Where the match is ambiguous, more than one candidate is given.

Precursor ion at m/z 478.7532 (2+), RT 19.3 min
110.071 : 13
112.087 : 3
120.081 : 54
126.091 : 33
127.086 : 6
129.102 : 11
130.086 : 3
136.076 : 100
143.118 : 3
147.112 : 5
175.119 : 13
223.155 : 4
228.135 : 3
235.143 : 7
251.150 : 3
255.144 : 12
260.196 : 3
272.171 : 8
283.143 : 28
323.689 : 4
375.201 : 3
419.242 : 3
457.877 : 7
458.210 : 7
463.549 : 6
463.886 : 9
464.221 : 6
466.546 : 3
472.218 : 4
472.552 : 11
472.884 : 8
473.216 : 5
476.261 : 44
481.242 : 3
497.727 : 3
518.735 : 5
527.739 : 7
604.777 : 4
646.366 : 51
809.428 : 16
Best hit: FYK(+42.01)GFPR
Confidence: confident
Mods: acetylation on K3 | Calculated mass: 955.4916 Da | Error: +0.3 ppm | Matched intensity: 74% | Species: Streptomyces coelicolor | Residues the ladder does not order: none
Matched peaks: imm. Y 136.076 | imm. F 120.081 | y5 646.366 | y4 476.261 | imm. K(ac)-NH3 126.091 | a2 283.143 | y6 809.428 | y1 175.119 | y2-NH3 255.144 | y2 272.171 | b3-NH3 464.221 | y5++ 323.689 | b3 481.242 | imm. R-NH3 112.087 | K(+42.01)G internal 228.135 | y3 419.242 | imm. K(ac) 143.118 | K(+42.01)GF internal 375.201

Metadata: The sample material stems from Streptomyces coelicolor. Experimental condition: strain: M145; material: mycelium cells; medium: TSB with 50 mM glucose; time: log phase, 2 days. Enzymatic digestion was performed using trypsin. The instrument in this experiment was Q Exactive HF-X; ions were fragmented by HCD.